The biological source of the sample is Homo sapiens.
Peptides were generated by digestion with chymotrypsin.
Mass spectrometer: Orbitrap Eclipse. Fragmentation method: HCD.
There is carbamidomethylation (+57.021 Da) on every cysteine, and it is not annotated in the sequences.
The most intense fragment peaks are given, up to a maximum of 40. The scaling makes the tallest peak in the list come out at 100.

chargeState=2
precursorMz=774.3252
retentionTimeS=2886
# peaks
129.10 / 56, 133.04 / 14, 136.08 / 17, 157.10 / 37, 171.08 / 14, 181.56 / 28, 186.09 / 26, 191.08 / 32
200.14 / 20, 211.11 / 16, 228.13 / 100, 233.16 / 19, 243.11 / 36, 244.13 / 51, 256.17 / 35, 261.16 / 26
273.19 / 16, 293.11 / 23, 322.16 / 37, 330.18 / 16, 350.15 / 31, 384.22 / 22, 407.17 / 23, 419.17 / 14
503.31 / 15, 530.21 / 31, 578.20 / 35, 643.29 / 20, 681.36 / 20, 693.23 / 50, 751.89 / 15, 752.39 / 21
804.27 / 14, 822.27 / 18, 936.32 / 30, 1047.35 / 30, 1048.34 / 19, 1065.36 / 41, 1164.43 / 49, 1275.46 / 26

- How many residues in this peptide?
  Length: 13 residues.

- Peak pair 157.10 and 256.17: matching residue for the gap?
  The residue mass of valine (V) is 99.07, which matches the gap of 99.07.

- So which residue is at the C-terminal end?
  F (phenylalanine).

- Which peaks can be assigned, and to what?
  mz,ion
578.20,y4
693.23,y5
822.27,y6
936.32,y7
1065.36,y8
1164.43,y9
157.10,b2
256.17,b3
384.22,b4
804.27,y6-H2O
1047.35,y8-H2O
1048.34,y8-NH3
1275.46,y10-NH3
129.10,a2
200.14,internal VQ-CO
228.13,internal VQ
133.04,imm. C(cam)

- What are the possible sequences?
  GVVQVENEN(+0.98)HCDF (very strong)

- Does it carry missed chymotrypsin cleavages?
  There are none.

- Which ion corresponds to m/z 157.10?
  The peak at m/z 157.10 is b2: the first 2 residues (GV), charge 1+.

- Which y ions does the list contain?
  y4, y5, y6, y7, y8 and y9.

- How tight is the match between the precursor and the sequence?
  The theoretical m/z is 774.3252, which gives an error of 0.0 ppm.